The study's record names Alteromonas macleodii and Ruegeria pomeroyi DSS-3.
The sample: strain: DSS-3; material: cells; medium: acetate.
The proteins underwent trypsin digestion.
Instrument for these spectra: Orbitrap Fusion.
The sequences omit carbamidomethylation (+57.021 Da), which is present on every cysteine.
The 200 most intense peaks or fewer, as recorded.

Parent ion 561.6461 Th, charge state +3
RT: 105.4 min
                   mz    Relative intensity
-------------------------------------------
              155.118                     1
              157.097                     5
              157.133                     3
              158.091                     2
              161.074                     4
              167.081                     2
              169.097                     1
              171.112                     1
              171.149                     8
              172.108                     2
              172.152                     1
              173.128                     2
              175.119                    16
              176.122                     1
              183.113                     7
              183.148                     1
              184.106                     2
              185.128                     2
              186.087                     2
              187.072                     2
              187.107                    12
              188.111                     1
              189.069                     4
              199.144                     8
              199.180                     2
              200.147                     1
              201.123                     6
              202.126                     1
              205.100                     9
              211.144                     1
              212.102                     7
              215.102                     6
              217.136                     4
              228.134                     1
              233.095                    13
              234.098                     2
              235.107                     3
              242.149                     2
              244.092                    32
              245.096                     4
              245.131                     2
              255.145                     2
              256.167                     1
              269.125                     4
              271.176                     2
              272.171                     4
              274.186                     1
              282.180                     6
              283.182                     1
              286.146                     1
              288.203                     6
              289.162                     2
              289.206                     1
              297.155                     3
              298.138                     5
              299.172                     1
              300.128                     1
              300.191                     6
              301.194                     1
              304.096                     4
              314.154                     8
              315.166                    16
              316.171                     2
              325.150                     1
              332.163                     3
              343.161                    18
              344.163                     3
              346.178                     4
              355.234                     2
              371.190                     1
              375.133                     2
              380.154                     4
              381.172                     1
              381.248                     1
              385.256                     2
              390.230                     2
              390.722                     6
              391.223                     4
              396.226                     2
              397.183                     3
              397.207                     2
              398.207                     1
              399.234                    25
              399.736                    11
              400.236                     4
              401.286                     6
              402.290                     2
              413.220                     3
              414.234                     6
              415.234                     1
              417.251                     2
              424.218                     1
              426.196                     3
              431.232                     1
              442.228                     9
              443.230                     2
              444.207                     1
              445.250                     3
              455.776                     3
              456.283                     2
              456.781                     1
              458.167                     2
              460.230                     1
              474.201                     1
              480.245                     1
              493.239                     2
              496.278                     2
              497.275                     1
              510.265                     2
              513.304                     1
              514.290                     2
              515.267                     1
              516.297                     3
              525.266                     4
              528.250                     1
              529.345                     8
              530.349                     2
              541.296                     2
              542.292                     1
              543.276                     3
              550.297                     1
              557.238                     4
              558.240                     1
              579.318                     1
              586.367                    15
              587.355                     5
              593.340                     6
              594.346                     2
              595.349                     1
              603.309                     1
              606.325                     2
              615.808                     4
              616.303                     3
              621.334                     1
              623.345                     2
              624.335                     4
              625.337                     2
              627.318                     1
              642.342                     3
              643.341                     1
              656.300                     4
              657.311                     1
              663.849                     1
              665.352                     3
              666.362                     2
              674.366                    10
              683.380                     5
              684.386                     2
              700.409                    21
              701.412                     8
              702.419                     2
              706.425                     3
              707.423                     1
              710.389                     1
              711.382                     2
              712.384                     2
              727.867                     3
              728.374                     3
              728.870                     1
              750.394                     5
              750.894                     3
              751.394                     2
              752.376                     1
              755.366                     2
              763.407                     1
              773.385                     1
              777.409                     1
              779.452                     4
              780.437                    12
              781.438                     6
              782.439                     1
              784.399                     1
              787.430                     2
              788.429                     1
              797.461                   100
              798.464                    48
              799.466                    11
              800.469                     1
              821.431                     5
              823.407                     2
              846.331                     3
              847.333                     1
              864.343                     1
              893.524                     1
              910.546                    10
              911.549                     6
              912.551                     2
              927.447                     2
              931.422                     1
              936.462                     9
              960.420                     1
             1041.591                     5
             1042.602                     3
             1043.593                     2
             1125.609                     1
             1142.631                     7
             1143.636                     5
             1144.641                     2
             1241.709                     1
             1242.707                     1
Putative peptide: GADVVVTMLPNGQILR
Reliability: near certain, 99%
Formula: C73H127N21O22S | Calculated monoisotopic mass: 1681.9185 Da | Precursor mass error: -1.2 ppm | Matched intensity: 73% | Protein: 3-hydroxyisobutyrate dehydrogenase (mmsB-1, Q5LRB6) | Location: 51-66 | Species: Ruegeria pomeroyi | Precursor neutral mass: 1681.916 Da | Order not shown by the fragments: G1-D3
Interpreted peaks: {"158.091": "y1-NH3", "171.149": "int(VV-CO)", "172.152": "int(VV-CO)+i", "173.128": "int(VT-CO)", "175.119": "y1", "176.122": "y1+i", "183.113": "int(VT-H2O)", "183.148": "int(LP-CO)", "184.106": "int(PN-CO)", "186.087": "int(GQ)", "187.107": "int(DV-CO)", "188.111": "int(DV-CO)+i", "199.144": "int(VV)", "200.147": "int(VV)+i", "201.123": "int(VT)", "202.126": "int(VT)+i", "205.100": "int(TM-CO)", "211.144": "int(LP)", "212.102": "int(PN)", "215.102": "int(DV)", "217.136": "int(ML-CO)", "233.095": "int(TM)", "234.098": "int(TM)+i", "242.149": "int(QI)", "244.092": "b3", "245.096": "b3+i", "245.131": "int(ML)", "269.125": "int(PNG)", "271.176": "y2-NH3", "282.180": "int(VVT-H2O)", "283.182": "int(VVT-H2O)+i", "288.203": "y2", "289.206": "y2+i", "299.172": "int(GQI)", "300.128": "int(NGQ)", "300.191": "int(VVT)", "301.194": "int(VVT)+i", "314.154": "int(VTM-H2O)", "315.166": "a4", "316.171": "a4+i", "325.150": "b4-H2O", "332.163": "int(VTM)", "343.161": "b4", "344.163": "b4+i", "346.178": "int(TML)", "355.234": "int(QIL)", "390.722": "y7-NH3²⁺", "391.223": "y7-NH3²⁺+i", "397.183": "int(PNGQ)", "399.234": "y7²⁺", "399.736": "y7²⁺+i", "400.236": "y7²⁺+2i", "401.286": "y3", "402.290": "y3+i", "414.234": "a5", "415.234": "a5+i", "424.218": "b5-H2O", "431.232": "int(VVTM)", "442.228": "b5", "443.230": "int(TMLP)", "445.250": "int(VTML)", "455.776": "y8²⁺", "456.283": "y8²⁺+i", "456.781": "y8²⁺+2i", "510.265": "int(PNGQI)", "513.304": "a6", "529.345": "y4", "530.349": "y4+i", "541.296": "b6", "586.367": "y5", "624.335": "b7-H2O", "625.337": "b7-H2O+i", "642.342": "b7", "643.341": "b7+i", "683.380": "y6-NH3", "684.386": "y6-NH3+i", "700.409": "y6", "701.412": "y6+i", "702.419": "y6+2i", "773.385": "b8", "780.437": "y7-NH3", "781.438": "y7-NH3+i", "782.439": "y7-NH3+2i", "797.461": "y7", "798.464": "y7+i", "799.466": "y7+2i", "800.469": "y7+3i", "893.524": "y8-NH3", "910.546": "y8", "911.549": "y8+i", "912.551": "y8+2i", "1041.591": "y9", "1042.602": "y9+i", "1125.609": "y10-NH3", "1142.631": "y10", "1143.636": "y10+i", "1144.641": "y10+2i", "1241.709": "y11", "1242.707": "y11+i"}
Looks chimeric with: ADIAMAFLDR [z=2] - b2 187.072, b4 371.190, y4 550.297, y5 621.334, y6 752.376, y7 823.407